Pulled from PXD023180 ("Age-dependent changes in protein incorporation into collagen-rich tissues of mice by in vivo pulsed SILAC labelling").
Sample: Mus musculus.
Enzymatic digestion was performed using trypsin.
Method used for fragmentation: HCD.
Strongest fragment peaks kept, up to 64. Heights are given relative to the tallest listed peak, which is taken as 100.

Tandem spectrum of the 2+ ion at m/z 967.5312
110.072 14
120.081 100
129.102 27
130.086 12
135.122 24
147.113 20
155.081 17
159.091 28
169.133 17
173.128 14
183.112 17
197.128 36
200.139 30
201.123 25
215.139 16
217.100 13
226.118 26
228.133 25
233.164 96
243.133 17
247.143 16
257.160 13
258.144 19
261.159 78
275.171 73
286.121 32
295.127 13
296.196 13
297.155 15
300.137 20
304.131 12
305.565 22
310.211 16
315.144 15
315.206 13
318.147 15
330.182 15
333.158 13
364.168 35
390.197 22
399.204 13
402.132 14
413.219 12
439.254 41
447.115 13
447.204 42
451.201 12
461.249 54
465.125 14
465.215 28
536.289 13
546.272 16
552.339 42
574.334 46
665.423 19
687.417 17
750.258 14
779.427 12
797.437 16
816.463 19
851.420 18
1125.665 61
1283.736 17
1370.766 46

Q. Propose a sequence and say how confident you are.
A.
1) FLCTVSGTPVIEIIWQK	near certain, 99%

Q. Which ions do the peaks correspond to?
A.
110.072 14 n/a
120.081 100 immonium F
129.102 27 y(1)-H2O
130.086 12 y(1)-NH3
135.122 24 n/a
147.113 20 y(1)
155.081 17 n/a
159.091 28 immonium W
169.133 17 PV-CO internal
173.128 14 TV-CO internal
183.112 17 TV-H2O internal
197.128 36 PV internal
200.139 30 n/a
201.123 25 TV internal
215.139 16 IE-CO internal
217.100 13 LC internal
226.118 26 n/a
228.133 25 n/a
233.164 96 a(2)
243.133 17 IE internal
247.143 16 n/a
257.160 13 y(2)-H2O
258.144 19 y(2)-NH3
261.159 78 b(2)
275.171 73 y(2)
286.121 32 CTV-H2O internal
295.127 13 n/a
296.196 13 n/a
297.155 15 n/a
300.137 20 LCT-H2O internal
304.131 12 CTV internal
305.565 22 n/a
310.211 16 PVI internal
315.144 15 WQ internal
315.206 13 n/a
318.147 15 LCT internal
330.182 15 n/a
333.158 13 n/a
364.168 35 b(3)
390.197 22 n/a
399.204 13 n/a
402.132 14 n/a
413.219 12 n/a
439.254 41 PVIE internal
447.115 13 n/a
447.204 42 b(4)-H2O
451.201 12 n/a
461.249 54 y(3)
465.125 14 n/a
465.215 28 b(4)
536.289 13 n/a
546.272 16 b(5)-H2O
552.339 42 PVIEI internal
574.334 46 y(4)
665.423 19 PVIEII internal
687.417 17 y(5)
750.258 14 n/a
779.427 12 n/a
797.437 16 n/a
816.463 19 y(6)
851.420 18 n/a
1125.665 61 y(9)
1283.736 17 y(11)
1370.766 46 y(12)

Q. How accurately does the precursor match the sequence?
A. The m/z should be 967.5264 in theory, so the error is +4.9 ppm.